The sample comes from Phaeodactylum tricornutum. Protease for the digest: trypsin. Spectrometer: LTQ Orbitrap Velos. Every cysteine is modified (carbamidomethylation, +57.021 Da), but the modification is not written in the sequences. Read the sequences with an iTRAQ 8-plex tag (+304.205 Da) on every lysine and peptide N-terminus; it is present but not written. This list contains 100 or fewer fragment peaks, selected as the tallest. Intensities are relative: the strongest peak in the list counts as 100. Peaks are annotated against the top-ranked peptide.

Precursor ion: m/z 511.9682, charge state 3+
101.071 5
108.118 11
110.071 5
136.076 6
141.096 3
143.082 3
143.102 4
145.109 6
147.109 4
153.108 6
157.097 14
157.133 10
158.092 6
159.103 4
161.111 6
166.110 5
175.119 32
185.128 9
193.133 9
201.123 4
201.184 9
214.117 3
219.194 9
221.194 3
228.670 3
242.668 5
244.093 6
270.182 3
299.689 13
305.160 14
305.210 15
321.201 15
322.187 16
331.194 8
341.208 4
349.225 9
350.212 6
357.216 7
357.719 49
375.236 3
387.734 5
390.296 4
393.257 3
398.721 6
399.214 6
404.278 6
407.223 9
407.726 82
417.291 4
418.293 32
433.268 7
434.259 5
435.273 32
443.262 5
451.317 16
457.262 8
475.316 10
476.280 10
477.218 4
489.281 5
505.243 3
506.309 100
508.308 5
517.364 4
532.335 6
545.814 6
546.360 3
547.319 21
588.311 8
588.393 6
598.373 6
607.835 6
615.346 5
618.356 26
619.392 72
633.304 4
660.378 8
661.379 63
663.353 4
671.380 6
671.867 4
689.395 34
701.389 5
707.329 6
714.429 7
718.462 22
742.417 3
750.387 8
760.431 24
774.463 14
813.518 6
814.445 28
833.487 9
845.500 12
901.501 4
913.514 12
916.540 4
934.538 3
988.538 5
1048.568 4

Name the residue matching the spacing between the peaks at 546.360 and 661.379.
Observed difference: 115.019. Matching residue: aspartate (D). Residue mass: 115.027.

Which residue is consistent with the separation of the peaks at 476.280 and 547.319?
The peaks are 71.039 apart, matching alanine (A) with residue mass 71.037.

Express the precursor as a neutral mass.
1532.883 Da = 3 × (m/z − 1.00728).

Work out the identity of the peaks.
661.379 -> b3; 689.395 -> y7; 418.293 -> b1; 175.119 -> y1; 618.356 -> y6; 760.431 -> y8; 547.319 -> y5; 305.210 -> whole tag; 774.463 -> b4; 845.500 -> b5; 476.280 -> y4; 158.092 -> y1-17; 671.380 -> y7-18; 101.071 -> imm Q; 988.538 -> y10; 916.540 -> b6; 390.296 -> a1; 375.236 -> y3; 214.117 -> int(AAA); 546.360 -> b2; 742.417 -> y8-18

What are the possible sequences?
LQDLAAAATTVR [very strong, 99%]

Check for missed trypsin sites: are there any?
None were missed.